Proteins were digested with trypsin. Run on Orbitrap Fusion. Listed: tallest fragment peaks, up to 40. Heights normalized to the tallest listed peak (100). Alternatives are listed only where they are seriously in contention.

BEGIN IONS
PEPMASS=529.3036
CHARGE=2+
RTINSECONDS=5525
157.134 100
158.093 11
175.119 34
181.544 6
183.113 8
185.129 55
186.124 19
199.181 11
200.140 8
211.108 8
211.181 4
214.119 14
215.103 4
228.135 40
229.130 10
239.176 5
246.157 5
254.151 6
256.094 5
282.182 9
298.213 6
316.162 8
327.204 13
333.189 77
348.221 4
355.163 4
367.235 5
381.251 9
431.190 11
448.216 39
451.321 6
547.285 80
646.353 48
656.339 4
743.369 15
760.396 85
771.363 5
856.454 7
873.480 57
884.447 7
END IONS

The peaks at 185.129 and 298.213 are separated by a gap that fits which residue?
Gap: 113.084 | Match: leucine or isoleucine (L/I) | Residue mass: 113.084

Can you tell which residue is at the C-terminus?
That is arginine (R).

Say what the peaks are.
175.119	y1 +R
246.157	y2 +A
333.189	y3 +S
448.216	y4 +D
547.285	y5 +V
646.353	y6 +V
760.396	y7 +N
873.480	y8 +L
185.129	b2 +AL
298.213	b3 +L
158.093	y1-NH3
229.130	y2-NH3
316.162	y3-NH3
431.190	y4-NH3
743.369	y7-NH3
856.454	y8-NH3
157.134	a2
186.124	internal NV-CO
200.140	internal LN-CO
214.119	internal NV
215.103	internal VD
228.135	internal LN
327.204	internal LNV

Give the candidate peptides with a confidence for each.
ALLNVVDSAR
Conf.: secure, 99%

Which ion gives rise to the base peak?
That peak, m/z 157.134, is a2: the first 2 residues (AL), charge 1+, minus CO.